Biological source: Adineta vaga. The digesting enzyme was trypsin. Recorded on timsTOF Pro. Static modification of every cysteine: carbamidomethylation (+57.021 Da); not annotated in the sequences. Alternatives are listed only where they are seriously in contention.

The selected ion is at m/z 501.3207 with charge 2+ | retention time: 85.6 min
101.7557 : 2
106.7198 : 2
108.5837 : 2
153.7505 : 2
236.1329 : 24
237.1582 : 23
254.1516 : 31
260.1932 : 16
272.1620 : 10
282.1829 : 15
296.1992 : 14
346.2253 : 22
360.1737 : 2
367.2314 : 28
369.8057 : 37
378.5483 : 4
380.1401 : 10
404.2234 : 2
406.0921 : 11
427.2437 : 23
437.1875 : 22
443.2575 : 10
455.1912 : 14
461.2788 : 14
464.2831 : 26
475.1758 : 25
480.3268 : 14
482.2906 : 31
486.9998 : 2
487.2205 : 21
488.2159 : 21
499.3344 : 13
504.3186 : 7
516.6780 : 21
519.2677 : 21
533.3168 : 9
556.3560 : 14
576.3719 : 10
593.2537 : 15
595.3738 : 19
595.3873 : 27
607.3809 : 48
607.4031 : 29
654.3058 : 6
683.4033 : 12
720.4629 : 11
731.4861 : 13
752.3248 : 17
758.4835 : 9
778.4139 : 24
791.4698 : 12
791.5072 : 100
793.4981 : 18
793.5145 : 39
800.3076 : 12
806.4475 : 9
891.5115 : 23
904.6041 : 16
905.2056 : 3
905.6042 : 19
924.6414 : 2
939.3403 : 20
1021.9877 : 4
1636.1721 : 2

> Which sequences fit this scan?
PLALSLFIK, 99%

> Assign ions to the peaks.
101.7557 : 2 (?)
106.7198 : 2 (?)
108.5837 : 2 (?)
153.7505 : 2 (?)
236.1329 : 24 (?)
237.1582 : 23 (?)
254.1516 : 31 (internal ALS-H2O)
260.1932 : 16 (y2)
272.1620 : 10 (internal ALS)
282.1829 : 15 (b3)
296.1992 : 14 (?)
346.2253 : 22 (?)
360.1737 : 2 (?)
367.2314 : 28 (?)
369.8057 : 37 (?)
378.5483 : 4 (?)
380.1401 : 10 (?)
404.2234 : 2 (?)
406.0921 : 11 (?)
427.2437 : 23 (?)
437.1875 : 22 (?)
443.2575 : 10 (?)
455.1912 : 14 (?)
461.2788 : 14 (internal LSLF)
464.2831 : 26 (b5-H2O)
475.1758 : 25 (?)
480.3268 : 14 (?)
482.2906 : 31 (b5)
486.9998 : 2 (?)
487.2205 : 21 (?)
488.2159 : 21 (?)
499.3344 : 13 (?)
504.3186 : 7 (?)
516.6780 : 21 (?)
519.2677 : 21 (?)
533.3168 : 9 (?)
556.3560 : 14 (?)
576.3719 : 10 (?)
593.2537 : 15 (?)
595.3738 : 19 (?)
595.3873 : 27 (b6)
607.3809 : 48 (y5)
607.4031 : 29 (?)
654.3058 : 6 (?)
683.4033 : 12 (?)
720.4629 : 11 (y6)
731.4861 : 13 (?)
752.3248 : 17 (?)
758.4835 : 9 (?)
778.4139 : 24 (?)
791.4698 : 12 (?)
791.5072 : 100 (y7)
793.4981 : 18 (?)
793.5145 : 39 (?)
800.3076 : 12 (?)
806.4475 : 9 (?)
891.5115 : 23 (?)
904.6041 : 16 (y8)
905.2056 : 3 (?)
905.6042 : 19 (?)
924.6414 : 2 (?)
939.3403 : 20 (?)
1021.9877 : 4 (?)
1636.1721 : 2 (?)

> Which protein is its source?
DNA topoisomerase 2 (EDS130_LOCUS11442, A0A815V8Y1, Adineta ricciae), residues 798 to 806 (not unique: other genes encoding it, 1).

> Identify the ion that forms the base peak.
The ion y7 gives the peak at m/z 791.5072; it corresponds to the last 7 residues (ALSLFIK), charge 1+.

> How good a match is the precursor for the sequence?
Theory gives m/z 501.3233; the error is then -5.2 ppm.